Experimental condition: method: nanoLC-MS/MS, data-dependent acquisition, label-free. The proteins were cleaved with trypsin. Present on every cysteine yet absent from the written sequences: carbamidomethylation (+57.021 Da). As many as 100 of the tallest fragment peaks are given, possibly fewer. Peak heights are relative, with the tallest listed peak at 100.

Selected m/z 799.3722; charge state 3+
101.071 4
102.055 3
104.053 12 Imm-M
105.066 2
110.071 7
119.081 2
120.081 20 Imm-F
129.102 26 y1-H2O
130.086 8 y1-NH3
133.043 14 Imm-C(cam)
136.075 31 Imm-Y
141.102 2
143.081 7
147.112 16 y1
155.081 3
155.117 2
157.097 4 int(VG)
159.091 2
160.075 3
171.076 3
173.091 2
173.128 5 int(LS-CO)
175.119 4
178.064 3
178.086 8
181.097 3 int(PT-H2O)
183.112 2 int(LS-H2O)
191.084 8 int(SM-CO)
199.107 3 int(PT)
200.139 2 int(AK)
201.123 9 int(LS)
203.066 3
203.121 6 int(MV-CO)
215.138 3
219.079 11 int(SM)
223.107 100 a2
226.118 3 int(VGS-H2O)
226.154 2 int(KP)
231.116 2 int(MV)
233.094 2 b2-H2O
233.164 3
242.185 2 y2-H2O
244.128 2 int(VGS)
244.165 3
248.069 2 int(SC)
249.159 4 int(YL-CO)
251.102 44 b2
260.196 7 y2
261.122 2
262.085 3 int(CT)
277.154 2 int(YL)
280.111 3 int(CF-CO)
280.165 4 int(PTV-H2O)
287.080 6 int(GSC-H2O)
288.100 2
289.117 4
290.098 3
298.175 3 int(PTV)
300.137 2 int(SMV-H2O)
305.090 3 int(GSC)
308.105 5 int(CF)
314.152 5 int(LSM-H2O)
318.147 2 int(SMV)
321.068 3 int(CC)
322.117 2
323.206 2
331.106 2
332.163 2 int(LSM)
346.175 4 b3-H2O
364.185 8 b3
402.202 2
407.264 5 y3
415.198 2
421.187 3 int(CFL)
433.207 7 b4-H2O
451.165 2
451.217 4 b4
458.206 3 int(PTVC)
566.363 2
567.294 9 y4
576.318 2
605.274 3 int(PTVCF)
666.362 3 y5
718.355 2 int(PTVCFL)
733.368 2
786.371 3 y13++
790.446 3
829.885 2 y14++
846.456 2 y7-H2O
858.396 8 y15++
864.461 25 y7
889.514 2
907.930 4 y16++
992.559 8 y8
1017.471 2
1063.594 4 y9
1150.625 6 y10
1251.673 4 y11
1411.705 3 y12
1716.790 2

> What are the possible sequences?
1. SYLSMVGSCCTSAKPTVCFLK: very high, 99%